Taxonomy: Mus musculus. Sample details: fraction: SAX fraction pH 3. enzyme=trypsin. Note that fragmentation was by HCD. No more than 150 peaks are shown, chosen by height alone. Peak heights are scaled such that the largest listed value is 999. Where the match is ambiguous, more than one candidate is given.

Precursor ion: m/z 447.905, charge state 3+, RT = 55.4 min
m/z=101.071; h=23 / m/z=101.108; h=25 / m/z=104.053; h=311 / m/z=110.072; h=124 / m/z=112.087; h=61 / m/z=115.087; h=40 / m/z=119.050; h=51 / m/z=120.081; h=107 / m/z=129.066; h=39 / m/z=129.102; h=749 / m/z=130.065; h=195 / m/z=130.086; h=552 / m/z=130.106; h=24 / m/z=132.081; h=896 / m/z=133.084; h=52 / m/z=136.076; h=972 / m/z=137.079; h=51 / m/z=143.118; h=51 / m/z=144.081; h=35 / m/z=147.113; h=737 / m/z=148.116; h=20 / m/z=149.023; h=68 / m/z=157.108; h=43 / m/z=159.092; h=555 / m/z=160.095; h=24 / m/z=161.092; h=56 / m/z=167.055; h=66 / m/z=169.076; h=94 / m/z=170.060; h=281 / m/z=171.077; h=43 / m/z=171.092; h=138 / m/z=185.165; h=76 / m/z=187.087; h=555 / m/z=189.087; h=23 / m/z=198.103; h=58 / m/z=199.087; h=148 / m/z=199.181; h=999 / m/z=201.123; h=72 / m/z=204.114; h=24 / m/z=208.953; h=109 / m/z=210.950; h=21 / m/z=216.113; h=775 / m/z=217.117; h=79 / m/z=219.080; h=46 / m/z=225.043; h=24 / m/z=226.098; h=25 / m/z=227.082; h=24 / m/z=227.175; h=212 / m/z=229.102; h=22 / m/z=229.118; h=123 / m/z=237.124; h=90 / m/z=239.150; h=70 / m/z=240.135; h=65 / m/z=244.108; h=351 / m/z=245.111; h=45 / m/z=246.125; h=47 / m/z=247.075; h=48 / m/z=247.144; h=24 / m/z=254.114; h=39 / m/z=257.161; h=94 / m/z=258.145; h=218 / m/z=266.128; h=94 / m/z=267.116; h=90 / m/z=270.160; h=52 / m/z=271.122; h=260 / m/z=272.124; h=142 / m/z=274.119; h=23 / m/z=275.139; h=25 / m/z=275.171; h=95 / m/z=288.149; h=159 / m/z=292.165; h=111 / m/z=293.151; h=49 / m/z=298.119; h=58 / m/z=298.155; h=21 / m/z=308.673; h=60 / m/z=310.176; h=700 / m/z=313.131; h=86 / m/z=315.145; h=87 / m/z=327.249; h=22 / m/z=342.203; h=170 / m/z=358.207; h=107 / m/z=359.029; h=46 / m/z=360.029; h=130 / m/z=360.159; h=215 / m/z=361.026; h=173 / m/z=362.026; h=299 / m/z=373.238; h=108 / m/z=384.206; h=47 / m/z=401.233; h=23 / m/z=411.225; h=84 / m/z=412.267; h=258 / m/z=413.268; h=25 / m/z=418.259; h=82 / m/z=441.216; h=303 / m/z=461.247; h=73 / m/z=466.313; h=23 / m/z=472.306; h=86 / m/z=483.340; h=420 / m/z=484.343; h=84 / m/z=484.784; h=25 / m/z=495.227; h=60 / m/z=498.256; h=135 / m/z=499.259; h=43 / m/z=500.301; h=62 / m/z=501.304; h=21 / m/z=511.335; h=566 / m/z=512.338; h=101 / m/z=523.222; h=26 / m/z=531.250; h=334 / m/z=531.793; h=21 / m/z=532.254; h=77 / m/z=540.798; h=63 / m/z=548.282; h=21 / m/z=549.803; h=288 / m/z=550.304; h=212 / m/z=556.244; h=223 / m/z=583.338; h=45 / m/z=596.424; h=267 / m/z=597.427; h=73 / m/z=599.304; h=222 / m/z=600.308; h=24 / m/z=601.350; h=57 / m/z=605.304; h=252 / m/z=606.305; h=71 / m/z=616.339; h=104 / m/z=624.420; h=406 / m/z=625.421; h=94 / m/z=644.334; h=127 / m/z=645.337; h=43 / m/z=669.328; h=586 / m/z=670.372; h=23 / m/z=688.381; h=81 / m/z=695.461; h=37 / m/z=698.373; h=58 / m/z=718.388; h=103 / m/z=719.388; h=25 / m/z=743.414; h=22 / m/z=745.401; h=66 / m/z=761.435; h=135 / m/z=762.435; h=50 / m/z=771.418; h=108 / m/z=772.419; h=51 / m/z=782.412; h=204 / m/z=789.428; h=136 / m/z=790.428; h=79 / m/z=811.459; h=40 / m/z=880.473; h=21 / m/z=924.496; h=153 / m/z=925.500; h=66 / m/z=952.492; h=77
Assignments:
147.113	y1
310.176	y2
411.225	y3
498.256	y4
599.304	y5
698.373	y6
811.459	y7
549.803	y9(2+)
244.108	b2
531.250	b4
266.128	b4(2+)
644.334	b5
129.102	y1-H2O
130.086	y1-NH3
292.165	y2-H2O
293.151	y2-NH3
540.798	y9-H2O(2+)
226.098	b2-H2O
216.113	a2
616.339	a5
401.233	int MRI
500.301	int MRIV
101.108	imm(K)
104.053	imm(M)
112.087	imm(R-NH3)
136.076	imm(Y)
159.092	imm(W)
130.106	y1-H2O 13C
137.079	imm(Y) 13C
148.116	y1 13C
160.095	imm(W) 13C
217.117	a2 13C
245.111	b2 13C
499.259	y4 13C
501.304	int MRIV 13C
532.254	b4 13C
550.304	y9(2+) 13C
600.308	y5 13C
645.337	b5 13C
Top hit: GWMRIVTSTYK
Match confidence: high
Not ruled out: none
Modified residues: none | Formula: C61H96N16O16S | Monoisotopic mass: 1340.6911 Da | Share of listed intensity explained: 37% | Source protein: Cathepsin Z (Ctsz, Q9WUU7)